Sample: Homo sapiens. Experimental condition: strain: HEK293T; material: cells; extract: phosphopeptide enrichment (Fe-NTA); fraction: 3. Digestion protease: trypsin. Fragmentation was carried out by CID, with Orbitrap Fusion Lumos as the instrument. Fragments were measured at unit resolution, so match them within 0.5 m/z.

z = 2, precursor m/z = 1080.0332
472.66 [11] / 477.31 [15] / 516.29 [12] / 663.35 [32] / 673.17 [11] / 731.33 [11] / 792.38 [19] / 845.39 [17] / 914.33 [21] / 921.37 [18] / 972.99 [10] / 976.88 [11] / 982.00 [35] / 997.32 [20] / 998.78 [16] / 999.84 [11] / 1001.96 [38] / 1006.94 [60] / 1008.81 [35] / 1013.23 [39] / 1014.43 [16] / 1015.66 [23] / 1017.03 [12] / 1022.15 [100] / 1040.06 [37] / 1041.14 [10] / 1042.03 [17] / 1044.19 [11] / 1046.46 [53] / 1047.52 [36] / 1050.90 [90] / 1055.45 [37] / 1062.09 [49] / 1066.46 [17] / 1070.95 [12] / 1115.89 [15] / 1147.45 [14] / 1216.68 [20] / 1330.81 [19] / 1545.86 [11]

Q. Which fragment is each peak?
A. y2 (477.31), y4 (663.35), y5 (792.38), y6 (921.37), y8 (1147.45), b3 (516.29), b5 (731.33), b6 (845.39), y9-H3PO4 (1216.68), y10-H3PO4 (1330.81), y12-H3PO4 (1545.86), b7-H3PO4 (914.33), precursor-H2O^2 (1070.95)

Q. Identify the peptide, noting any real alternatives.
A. (+229.16)-NTASQNS(+79.97)ILEEGETK(+229.16), probability 0.98